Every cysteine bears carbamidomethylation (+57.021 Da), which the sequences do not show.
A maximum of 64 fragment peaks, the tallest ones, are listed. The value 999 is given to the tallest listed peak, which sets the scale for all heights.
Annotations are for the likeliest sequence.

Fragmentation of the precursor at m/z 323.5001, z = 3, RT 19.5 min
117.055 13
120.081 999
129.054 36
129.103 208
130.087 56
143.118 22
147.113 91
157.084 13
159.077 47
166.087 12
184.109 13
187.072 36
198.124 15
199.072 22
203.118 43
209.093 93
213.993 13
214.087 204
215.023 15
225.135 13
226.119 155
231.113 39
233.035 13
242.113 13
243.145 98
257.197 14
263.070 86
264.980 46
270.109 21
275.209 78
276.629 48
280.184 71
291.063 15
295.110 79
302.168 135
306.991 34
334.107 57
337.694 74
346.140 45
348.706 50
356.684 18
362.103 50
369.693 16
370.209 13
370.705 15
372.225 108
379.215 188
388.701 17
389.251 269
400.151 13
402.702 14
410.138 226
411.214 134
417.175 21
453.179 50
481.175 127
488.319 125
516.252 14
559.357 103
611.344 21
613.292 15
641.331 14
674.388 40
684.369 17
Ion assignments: 147.113 y1, 275.209 y2, 389.251 y3, 488.319 y4, 559.357 y5, 280.184 y5^2+, 674.388 y6, 337.694 y6^2+, 411.214 y7^2+, 295.110 b2, 410.138 b3, 481.175 b4, 129.103 y1-18, 130.087 y1-17, 257.197 y2-18, 372.225 y3-17, 379.215 y7-64^2+, 402.702 y7-17^2+, 231.113 b2-64, 346.140 b3-64, 417.175 b4-64, 453.179 a4, 302.168 precursor-64^3+, 159.077 internal DA-28, 187.072 internal DA, 243.145 internal NK, 263.070 internal M(+15.99)D, 334.107 internal M(+15.99)DA, 120.081 Imm-F
Candidate: FM(+15.99)DAVNKK
Est. probability: 99%
Other possibilities: -
Monoisotopic mass: 967.4797 Da; Neutral mass: 967.478 Da

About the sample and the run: The sample derives from Homo sapiens. enzyme=trypsin. Note that fragmentation was by HCD.